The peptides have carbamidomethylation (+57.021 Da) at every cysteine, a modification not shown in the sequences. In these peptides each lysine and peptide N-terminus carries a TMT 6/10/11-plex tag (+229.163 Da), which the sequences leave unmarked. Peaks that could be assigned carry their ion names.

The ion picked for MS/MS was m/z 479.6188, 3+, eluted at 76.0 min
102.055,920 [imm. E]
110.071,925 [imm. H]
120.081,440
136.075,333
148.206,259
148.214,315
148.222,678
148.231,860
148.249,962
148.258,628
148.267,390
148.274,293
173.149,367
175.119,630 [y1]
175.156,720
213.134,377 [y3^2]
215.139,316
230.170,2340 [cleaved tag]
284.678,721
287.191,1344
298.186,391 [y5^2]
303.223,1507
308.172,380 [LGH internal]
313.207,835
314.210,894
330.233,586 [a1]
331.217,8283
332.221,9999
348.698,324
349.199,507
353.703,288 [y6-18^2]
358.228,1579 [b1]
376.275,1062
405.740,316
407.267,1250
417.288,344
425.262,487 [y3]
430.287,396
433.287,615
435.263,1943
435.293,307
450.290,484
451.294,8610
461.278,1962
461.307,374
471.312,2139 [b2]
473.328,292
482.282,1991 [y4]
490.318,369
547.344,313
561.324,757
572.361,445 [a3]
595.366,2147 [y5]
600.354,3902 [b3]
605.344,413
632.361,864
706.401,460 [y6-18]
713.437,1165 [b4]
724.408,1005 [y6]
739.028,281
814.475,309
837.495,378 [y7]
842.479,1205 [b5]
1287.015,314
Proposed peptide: QLELELGHLR (confidence 99%)
Mods: only the fixed ones | Molecular formula: C61[13C]4H110N17[15N]O18 | Monoisotopic mass: 1435.8350 Da | Mass error: -0.3 ppm | Intensity explained: 31% | Backbone bonds with an ion: 8 of 9 | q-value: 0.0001 | Source protein: SUN domain-containing protein (SUN1, A0ABI7WBF6) | Position in protein: 650-659 | Organism: Felis catus | Neutral mass: 1435.835 Da | Order not fixed by the main ion series: H8-L9

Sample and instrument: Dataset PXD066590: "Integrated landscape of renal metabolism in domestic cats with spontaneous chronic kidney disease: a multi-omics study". Organism of origin: Felis catus. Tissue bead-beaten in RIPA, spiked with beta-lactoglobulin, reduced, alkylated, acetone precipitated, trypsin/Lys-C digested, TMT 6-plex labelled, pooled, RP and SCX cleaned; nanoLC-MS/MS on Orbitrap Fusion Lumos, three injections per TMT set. Experimental condition: material: kidney medulla. Enzymatic digestion was performed using trypsin. The mass spectrometer used for acquisition was Orbitrap Fusion Lumos.